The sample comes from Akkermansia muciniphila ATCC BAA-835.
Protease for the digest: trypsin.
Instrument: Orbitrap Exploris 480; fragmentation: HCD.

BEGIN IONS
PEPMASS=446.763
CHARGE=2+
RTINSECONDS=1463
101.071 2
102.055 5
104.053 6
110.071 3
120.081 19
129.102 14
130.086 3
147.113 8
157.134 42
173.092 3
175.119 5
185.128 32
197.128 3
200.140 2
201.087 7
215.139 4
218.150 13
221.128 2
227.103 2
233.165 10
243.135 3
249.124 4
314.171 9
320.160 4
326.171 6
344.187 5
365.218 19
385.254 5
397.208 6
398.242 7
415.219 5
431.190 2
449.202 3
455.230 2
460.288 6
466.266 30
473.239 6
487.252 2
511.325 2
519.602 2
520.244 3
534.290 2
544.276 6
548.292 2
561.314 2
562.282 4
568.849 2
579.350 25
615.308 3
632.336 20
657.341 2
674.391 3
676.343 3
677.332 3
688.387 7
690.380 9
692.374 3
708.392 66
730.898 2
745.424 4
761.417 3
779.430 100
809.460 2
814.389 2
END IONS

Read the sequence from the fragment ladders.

Precursor m/z 446.763 at 2+ works out to 891.511 Da neutral mass.

Beginning at water plus a proton (19.018), read the y ions from the C-terminus:
y1 147.113: +128.095 = K
y2 218.150: +71.037 = A
y3 365.218: +147.068 = F
y4 466.266: +101.048 = T
y5 579.350: +113.084 = L/I
y6 708.392: +129.042 = E
y7 779.430: +71.038 = A
Difference between MH+ and the last y ion: 113.09 = L/I

b ladder, starting at 1.007 for a proton, read from the N-terminus:
b2 185.128: +184.121 = possibly A + L/I (order not shown)
b3 314.171: +129.043 = E

This spectrum was matched to IAEITFAK, which has a computed mass of 891.507 Da. The mass differences alone cannot distinguish L from I.

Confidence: 99%
Assignments:
147.113	y1
218.150	y2
365.218	y3
466.266	y4
579.350	y5
708.392	y6
779.430	y7
185.128	b2
314.171	b3
129.102	y1-H2O
130.086	y1-NH3
200.140	y2-H2O
690.380	y6-H2O
761.417	y7-H2O
157.134	a2
173.092	int AE-CO
197.128	int IT-H2O
201.087	int AE
215.139	int IT
221.128	int TF-CO
243.135	int EI
249.124	int TF
320.160	int TFA
415.219	int AEIT
102.055	imm(E)
120.081	imm(F)